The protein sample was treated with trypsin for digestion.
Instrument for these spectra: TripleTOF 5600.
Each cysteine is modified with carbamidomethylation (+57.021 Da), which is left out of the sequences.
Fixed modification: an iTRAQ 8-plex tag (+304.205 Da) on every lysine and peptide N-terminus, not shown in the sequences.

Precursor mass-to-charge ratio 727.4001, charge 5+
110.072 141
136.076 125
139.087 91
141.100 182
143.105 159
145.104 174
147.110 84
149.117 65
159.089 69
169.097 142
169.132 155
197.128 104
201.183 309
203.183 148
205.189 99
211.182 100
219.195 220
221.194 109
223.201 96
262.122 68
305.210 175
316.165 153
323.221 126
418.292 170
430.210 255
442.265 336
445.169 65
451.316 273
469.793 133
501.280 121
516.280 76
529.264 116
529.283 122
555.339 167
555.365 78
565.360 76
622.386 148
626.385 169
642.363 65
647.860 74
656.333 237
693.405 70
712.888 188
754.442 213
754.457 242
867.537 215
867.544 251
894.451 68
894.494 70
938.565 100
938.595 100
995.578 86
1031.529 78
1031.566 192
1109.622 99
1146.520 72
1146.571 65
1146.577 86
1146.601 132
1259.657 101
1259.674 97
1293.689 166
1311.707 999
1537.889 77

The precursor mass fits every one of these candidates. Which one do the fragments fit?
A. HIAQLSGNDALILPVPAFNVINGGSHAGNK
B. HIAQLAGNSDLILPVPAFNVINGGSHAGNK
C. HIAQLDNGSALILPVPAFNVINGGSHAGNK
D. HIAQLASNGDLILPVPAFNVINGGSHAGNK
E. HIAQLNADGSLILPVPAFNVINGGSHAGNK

(B)
Matched b and y fragment ions: 13 for A, 17 for B, 13 for C, 15 for D and 13 for E.

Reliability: probable, 90%
Matched peaks: 451.316 is y1 | 565.360 is y2 | 622.386 is y3 | 1031.566 is y8 | 516.280 is y8^2 | 442.265 is b1 | 555.365 is b2 | 626.385 is b3 | 754.457 is b4 | 867.537 is b5 | 938.565 is b6 | 469.793 is b6^2 | 995.578 is b7 | 1109.622 is b8 | 1311.707 is b10 | 712.888 is b11^2 | 1537.889 is b12 | 1293.689 is b10-H2O | 316.165 is int. PAF | 430.210 is int. PAFN | 642.363 is int. PAFNVI | 110.072 is immonium H | 305.210 is whole tag